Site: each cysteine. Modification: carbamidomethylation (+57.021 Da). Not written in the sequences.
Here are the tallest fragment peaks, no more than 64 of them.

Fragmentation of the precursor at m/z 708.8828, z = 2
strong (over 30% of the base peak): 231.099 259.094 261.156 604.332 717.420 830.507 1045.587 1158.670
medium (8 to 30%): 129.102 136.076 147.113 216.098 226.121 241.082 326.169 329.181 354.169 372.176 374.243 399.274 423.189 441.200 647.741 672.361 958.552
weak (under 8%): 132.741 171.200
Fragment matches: {"y1-H2O": 129.102, "y1": 147.113, "internal SQ": 216.098, "a2": 231.099, "b2-H2O": 241.082, "b2": 259.094, "y2": 261.156, "internal LSQ": 329.181, "b3-H2O": 354.169, "b3": 372.176, "y3": 374.243, "b4-H2O": 441.200, "y5": 604.332, "y6": 717.420, "y7": 830.507, "y8": 958.552, "y9": 1045.587, "y10": 1158.670}
Proposed sequence: EELSQLLTEINK, probability 0.99
Mods: none
Formula: C61H105N15O23
Theoretical neutral mass: 1415.7508 Da
Error: +0.2 ppm
Explained intensity: 88%
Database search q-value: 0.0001
From protein: Dihydroorotate dehydrogenase (quinone), mitochondrial (LOC113497949, A0A7E5VZR1)
Residues: 223-234
Taxon: Trichoplusia ni
Precursor neutral mass: 1415.751 Da

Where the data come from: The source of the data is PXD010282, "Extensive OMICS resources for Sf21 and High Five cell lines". The study covers Spodoptera frugiperda and Trichoplusia ni. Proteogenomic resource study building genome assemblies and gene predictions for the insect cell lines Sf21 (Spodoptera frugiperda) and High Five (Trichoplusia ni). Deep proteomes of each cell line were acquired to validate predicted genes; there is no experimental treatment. Recorded for this sample: strain: High Five; material: cells; extract: tryptic peptides, high pH reversed-phase prefractionated; method: MaxQuant Andromeda peak list, HCD FTMS. The proteins underwent trypsin digestion. Charge deconvolution was applied to those fragments whose charge was readable.